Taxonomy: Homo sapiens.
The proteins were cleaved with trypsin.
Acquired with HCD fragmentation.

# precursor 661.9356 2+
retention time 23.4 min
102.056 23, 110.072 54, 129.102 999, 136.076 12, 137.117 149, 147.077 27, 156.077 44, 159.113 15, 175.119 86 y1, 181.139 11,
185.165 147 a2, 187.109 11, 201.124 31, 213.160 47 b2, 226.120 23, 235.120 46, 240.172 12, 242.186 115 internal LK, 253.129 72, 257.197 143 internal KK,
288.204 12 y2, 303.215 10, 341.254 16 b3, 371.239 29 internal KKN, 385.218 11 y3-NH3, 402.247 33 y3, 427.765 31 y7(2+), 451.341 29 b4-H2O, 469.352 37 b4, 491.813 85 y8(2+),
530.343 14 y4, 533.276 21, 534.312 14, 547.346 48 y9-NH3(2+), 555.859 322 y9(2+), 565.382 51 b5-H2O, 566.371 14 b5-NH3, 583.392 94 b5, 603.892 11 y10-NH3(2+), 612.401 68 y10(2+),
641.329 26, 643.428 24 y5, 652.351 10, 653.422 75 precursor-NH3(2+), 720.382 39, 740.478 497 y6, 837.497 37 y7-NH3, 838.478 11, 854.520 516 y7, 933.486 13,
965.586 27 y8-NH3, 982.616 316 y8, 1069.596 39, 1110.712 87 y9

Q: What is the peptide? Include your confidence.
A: VLKKNPLKNLR (confident, 99%)

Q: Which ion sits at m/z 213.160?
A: At m/z 213.160 the ion is b2, which denotes the first 2 residues (VL), charge 1+.